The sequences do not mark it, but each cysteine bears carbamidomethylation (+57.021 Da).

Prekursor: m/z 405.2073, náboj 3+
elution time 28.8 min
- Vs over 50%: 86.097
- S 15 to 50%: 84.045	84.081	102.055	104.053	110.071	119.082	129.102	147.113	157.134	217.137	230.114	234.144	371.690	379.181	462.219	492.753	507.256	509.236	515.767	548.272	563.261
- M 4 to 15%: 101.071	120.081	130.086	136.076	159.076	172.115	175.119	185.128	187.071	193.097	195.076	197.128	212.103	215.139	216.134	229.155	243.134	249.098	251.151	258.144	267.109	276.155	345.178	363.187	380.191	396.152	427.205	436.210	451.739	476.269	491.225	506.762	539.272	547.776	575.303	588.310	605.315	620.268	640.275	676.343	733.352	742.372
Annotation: 84.045 (Imm-E-H2O), 84.081 (Imm-K-NH3), 86.097 (Imm-L/I), 101.071 (Imm-Q), 102.055 (Imm-E), 110.071 (Imm-H), 129.102 (y1-H2O), 130.086 (y1-NH3), 147.113 (y1), 212.103 (b2-H2O), 216.134 (y2-H2O), 230.114 (b2), 234.144 (y2), 345.178 (y3-H2O), 363.187 (y3), 371.690 (y6^2+), 380.191 (internal LEH), 396.152 (internal EHE), 427.205 (y7-H2O^2+), 436.210 (y7^2+), 476.269 (y4), 492.753 (y8^2+), 509.236 (internal LEHE), 547.776 (y9-H2O^2+), 548.272 (y9-NH3^2+), 605.315 (y5), 742.372 (y6)
Top hit: TQLEHELESK
Posterior probability: 0.99
Mods: none | Molecular formula: C51H84N14O20 | Monoisotopic mass: 1212.5986 Da | Mass error: +1.2 ppm | Matched intensity: 54% | Bond coverage: 8 of 9 | Observed mass: 1212.600 Da | Order taken from the database: T1-Q2

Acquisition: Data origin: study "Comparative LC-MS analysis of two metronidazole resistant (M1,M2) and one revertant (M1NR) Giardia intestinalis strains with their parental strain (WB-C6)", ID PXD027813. Taxonomy: Giardia lamblia ATCC 50803. Recorded for this sample: material: trophozoite cells; medium: TYI-S-33; strain: WB-C6; genotype: parental, metronidazole sensitive. The digestion used trypsin. Acquisition: HCD on Q Exactive Plus.